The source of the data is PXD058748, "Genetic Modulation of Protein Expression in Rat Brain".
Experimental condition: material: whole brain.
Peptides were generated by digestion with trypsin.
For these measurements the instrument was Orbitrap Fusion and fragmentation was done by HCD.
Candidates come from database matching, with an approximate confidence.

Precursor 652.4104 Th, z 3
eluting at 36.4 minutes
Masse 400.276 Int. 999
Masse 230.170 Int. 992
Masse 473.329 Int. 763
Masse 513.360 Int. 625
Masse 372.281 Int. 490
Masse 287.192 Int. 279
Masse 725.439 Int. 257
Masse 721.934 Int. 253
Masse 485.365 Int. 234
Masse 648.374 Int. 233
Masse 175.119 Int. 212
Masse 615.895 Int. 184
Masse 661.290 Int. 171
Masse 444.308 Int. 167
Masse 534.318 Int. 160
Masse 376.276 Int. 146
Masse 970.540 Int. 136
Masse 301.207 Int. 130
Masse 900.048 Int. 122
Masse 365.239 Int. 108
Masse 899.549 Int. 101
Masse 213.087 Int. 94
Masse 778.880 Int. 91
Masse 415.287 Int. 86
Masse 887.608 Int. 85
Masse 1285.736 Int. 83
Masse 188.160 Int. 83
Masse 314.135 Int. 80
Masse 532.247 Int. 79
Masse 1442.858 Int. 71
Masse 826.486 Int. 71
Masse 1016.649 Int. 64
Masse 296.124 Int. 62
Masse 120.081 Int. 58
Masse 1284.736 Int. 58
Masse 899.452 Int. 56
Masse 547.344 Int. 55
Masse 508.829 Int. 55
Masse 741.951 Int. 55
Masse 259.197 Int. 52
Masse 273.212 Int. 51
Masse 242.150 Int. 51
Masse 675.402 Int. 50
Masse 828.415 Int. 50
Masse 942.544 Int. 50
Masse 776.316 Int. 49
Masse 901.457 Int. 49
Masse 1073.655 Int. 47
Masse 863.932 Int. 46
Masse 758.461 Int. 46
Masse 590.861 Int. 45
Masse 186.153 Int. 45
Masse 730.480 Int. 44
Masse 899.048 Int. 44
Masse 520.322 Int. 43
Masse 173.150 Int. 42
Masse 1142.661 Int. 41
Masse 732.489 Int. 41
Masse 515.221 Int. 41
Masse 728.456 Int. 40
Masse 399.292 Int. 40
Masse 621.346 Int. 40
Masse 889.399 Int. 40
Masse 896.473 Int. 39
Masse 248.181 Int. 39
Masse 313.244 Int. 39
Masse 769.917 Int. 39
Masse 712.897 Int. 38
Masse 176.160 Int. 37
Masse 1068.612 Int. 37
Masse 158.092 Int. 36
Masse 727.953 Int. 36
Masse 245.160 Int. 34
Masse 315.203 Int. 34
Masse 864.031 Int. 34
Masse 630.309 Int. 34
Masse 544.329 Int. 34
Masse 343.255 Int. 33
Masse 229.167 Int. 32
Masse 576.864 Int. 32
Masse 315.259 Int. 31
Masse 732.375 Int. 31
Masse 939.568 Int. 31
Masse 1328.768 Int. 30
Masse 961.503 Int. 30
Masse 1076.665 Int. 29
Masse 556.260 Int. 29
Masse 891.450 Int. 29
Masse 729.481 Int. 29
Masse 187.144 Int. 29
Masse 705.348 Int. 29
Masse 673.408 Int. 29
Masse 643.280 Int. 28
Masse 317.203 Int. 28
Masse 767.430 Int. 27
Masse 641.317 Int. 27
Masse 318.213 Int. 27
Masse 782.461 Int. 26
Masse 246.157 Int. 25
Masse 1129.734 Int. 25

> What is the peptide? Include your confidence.
(+229.16)-GLIPDTLEGK(+229.16)PK(+229.16)
Chance of being right: 99%
Could also be: -

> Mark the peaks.
213.087 int PD | 230.170 cleaved tag | 259.197 a1 | 287.192 b1 | 296.124 int PDT-H2O | 314.135 int PDT | 372.281 a2 | 376.276 y1 | 400.276 b2 | 415.287 int GK(+229.16) | 444.308 y4^2 | 473.329 y2 | 485.365 a3 | 508.829 y5^2 | 513.360 b3 | 544.329 int EGK(+229.16) | 556.260 int PDTLE | 615.895 y7^2 | 673.408 y8^2 | 721.934 y9^2 | 725.439 b5 | 741.951 b10^2 | 826.486 b6 | 887.608 y4 | 939.568 b7 | 1016.649 y5 | 1068.612 b8 | 1129.734 y6 | 1442.858 y9

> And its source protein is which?
Serine racemase (Srr, Q76EQ0), residues 66 to 77.

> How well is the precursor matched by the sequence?
The computed m/z is 652.4097; the error is therefore +1.1 ppm.

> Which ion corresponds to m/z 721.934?
The ion observed at m/z 721.934 is y9^2. It represents the last 9 residues (PDTLEGKPK), charge 2+.

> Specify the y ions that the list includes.
y1, y2, y4, y5, y6, y7, y8 and y9.